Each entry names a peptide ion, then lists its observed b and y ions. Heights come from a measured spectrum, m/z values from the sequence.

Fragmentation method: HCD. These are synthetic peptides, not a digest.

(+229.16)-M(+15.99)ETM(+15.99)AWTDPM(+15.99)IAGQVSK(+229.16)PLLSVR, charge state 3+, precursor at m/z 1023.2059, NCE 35
175.119 / 43 y1+;
274.187 / 6 y2+;
361.219 / 26 y3+;
377.206 / 14 b1+;
474.303 / 11 y4+;
506.248 / 14 b2+;
521.353 / 9 y7++;
564.869 / 17 y8++;
587.388 / 3 y5+;
607.296 / 11 b3+;
614.403 / 11 y9++;
678.432 / 11 y10++;
684.440 / 71 y6+;
706.943 / 34 y11++;
742.462 / 34 y12++;
754.331 / 9 b4+;
799.004 / 23 y13++;
825.368 / 26 b5+;
921.048 / 100 y15++;
978.561 / 9 y16++;
1011.448 / 11 b6+;
1029.085 / 6 y17++;
1041.698 / 17 y7+;
1112.495 / 9 b7+;
1122.125 / 3 y18++;
1128.730 / 57 y8+;
1157.643 / 9 y19++;
1227.522 / 43 b8+;
1227.799 / 29 y9+;
1231.161 / 3 y20++;
1355.857 / 11 y10+;
1412.879 / 63 y11+;
1483.916 / 51 y12+;
1597.000 / 9 y13+

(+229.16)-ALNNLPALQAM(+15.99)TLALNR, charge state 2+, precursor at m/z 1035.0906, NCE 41
175.119 / 30 y1+;
289.162 / 7 y2+;
301.207 / 84 b1+;
402.246 / 5 y3+;
414.291 / 42 b2+;
473.283 / 9 y4+;
528.334 / 51 b3+;
586.367 / 36 y5+;
642.377 / 100 b4+;
687.415 / 13 y6+;
755.461 / 53 b5+;
852.514 / 3 b6+;
923.551 / 15 b7+;
1036.635 / 9 b8+;
1164.694 / 3 b9+

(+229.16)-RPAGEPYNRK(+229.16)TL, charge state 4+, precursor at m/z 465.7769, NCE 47
132.102 / 8 y1+;
193.639 / 14 b1++;
233.150 / 4 y2+;
277.684 / 4 b3++;
306.195 / 17 b4++;
370.716 / 100 b5++;
386.271 / 14 b1+;
419.243 / 61 b6++;
424.233 / 4 b9+++;
430.779 / 5 y5++;
436.249 / 3 y9+++;
500.774 / 14 b7++;
512.311 / 11 y6++;
557.796 / 17 b8++;
560.837 / 21 y7++;
590.407 / 14 y3+;
611.383 / 9 b4+;
635.846 / 4 b9++;
653.869 / 5 y9++;
689.388 / 4 y10++;
737.914 / 4 y11++;
740.425 / 12 b5+

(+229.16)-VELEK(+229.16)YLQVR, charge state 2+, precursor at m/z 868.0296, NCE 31
175.119 / 100 y1+;
274.187 / 8 y2+;
329.239 / 36 b1+;
402.246 / 10 y3+;
458.281 / 32 b2+;
515.330 / 7 y4+;
518.329 / 15 y6++;
571.365 / 11 b3+;
582.851 / 6 y7++;
610.868 / 3 b6++;
639.393 / 24 y8++;
667.410 / 8 b7++;
678.393 / 8 y5+;
700.408 / 18 b4+;
703.914 / 10 y9++;
731.440 / 18 b8++;
780.974 / 26 b9++;
1035.651 / 21 y6+;
1057.666 / 7 b5+;
1164.694 / 12 y7+;
1220.729 / 8 b6+;
1277.778 / 15 y8+;
1333.813 / 7 b7+;
1406.820 / 25 y9+;
1461.872 / 10 b8+

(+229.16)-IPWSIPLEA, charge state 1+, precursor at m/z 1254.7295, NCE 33
219.098 / 2 y2+;
332.182 / 2 y3+;
343.254 / 100 b1+;
429.234 / 36 y4+;
440.307 / 6 b2+;
542.318 / 4 y5+;
626.386 / 17 b3+;
713.418 / 94 b4+;
826.502 / 58 b5+;
912.483 / 11 y8+;
923.555 / 2 b6+;
1036.639 / 4 b7+;
1165.682 / 5 b8+

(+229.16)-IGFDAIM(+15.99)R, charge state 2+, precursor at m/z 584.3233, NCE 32
175.119 / 35 y1+;
322.154 / 1 y2+;
343.254 / 25 b1+;
400.276 / 7 b2+;
506.276 / 32 y4+;
547.344 / 7 b3+;
621.302 / 1 y5+;
662.371 / 100 b4+;
733.408 / 44 b5+;
768.371 / 2 y6+;
825.392 / 13 y7+;
846.492 / 39 b6+;
993.528 / 7 b7+

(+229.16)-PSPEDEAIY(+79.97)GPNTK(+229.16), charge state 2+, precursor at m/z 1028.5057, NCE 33
376.276 / 41 y1+;
414.255 / 66 b2+;
477.323 / 28 y2+;
591.366 / 3 y3+;
640.350 / 18 b4+;
688.419 / 24 y4+;
745.441 / 44 y5+;
755.377 / 100 b5+;
884.420 / 29 b6+;
955.457 / 30 b7+;
1068.541 / 27 b8+;
1101.554 / 14 y7+;
1172.591 / 17 y8+;
1301.634 / 24 y9+;
1311.571 / 15 b9+;
1368.592 / 10 b10+;
1416.661 / 7 y10+;
1545.703 / 2 y11+;
1579.688 / 7 b12+;
1642.756 / 16 y12+;
1680.736 / 3 b13+;
1729.788 / 4 y13+

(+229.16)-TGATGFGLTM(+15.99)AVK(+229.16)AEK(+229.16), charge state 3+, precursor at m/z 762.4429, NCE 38
331.218 / 45 b1+;
376.276 / 100 y1+;
388.239 / 26 b2+;
459.276 / 50 b3+;
467.310 / 33 y4++;
505.318 / 47 y2+;
516.845 / 34 y5++;
552.363 / 41 y6++;
560.324 / 38 b4+;
576.355 / 78 y3+;
617.346 / 50 b5+;
625.881 / 7 y7++;
676.405 / 10 y8++;
764.414 / 40 b6+;
821.435 / 74 b7+;
855.487 / 10 b13++;
933.613 / 38 y4+;
934.520 / 24 b8+;
1035.567 / 16 b9+;
1103.719 / 14 y6+

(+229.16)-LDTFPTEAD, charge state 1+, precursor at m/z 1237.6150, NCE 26
343.254 / 10 b1+;
458.281 / 30 b2+;
532.225 / 12 y5+;
559.329 / 24 b3+;
679.293 / 3 y6+;
706.397 / 100 b4+;
803.450 / 5 b5+;
904.498 / 12 b6+;
1033.540 / 48 b7+;
1104.578 / 38 b8+

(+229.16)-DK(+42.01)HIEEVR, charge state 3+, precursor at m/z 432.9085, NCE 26
175.119 / 12 y1+;
274.187 / 39 y2+;
323.182 / 11 y5++;
326.684 / 100 b3++;
345.197 / 58 b1+;
383.226 / 23 b4++;
391.711 / 13 y6++;
403.230 / 18 y3+;
447.748 / 24 b5++;
476.764 / 74 y7++;
512.269 / 31 b6++;
515.303 / 16 b2+;
532.273 / 81 y4+;
561.803 / 3 b7++;
645.357 / 48 y5+;
652.362 / 29 b3+;
782.416 / 3 y6+

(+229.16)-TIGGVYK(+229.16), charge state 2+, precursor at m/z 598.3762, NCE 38
331.218 / 100 b1+;
376.276 / 72 y1+;
444.302 / 44 b2+;
501.323 / 21 b3+;
539.339 / 61 y2+;
558.345 / 32 b4+;
638.407 / 10 y3+;
657.413 / 46 b5+;
695.429 / 22 y4+;
752.450 / 70 y5+;
820.477 / 19 b6+;
865.534 / 42 y6+

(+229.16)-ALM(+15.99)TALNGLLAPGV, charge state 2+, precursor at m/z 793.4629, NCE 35
175.108 / 4 y2+;
272.160 / 100 y3+;
301.207 / 3 b1+;
343.198 / 11 y4+;
414.291 / 6 b2+;
561.327 / 6 b3+;
662.374 / 7 b4+;
733.412 / 21 b5+;
846.496 / 15 b6+;
960.539 / 8 b7+;
1017.560 / 29 b8+;
1130.644 / 19 b9+;
1243.728 / 16 b10+;
1314.765 / 7 b11+

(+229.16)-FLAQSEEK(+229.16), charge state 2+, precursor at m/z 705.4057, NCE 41
376.276 / 82 y1+;
377.239 / 100 b1+;
490.323 / 65 b2+;
505.318 / 32 y2+;
561.360 / 40 b3+;
634.361 / 17 y3+;
689.418 / 28 b4+;
721.393 / 27 y4+;
776.450 / 15 b5+;
849.452 / 16 y5+;
905.493 / 11 b6+;
920.489 / 20 y6+;
1033.573 / 9 y7+;
1034.536 / 12 b7+

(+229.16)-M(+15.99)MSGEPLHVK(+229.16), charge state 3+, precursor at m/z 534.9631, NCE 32
306.705 / 89 y3++;
363.247 / 4 y4++;
376.276 / 69 y1+;
377.206 / 1 b1+;
411.774 / 29 y5++;
475.344 / 100 y2+;
508.246 / 3 b2+;
548.322 / 2 y8++;
564.773 / 13 b8++;
595.278 / 5 b3+;
612.403 / 52 y3+;
613.842 / 2 y9++;
652.300 / 9 b4+;
725.487 / 8 y4+;
781.342 / 53 b5+;
822.540 / 6 y5+;
878.395 / 3 b6+;
991.479 / 28 b7+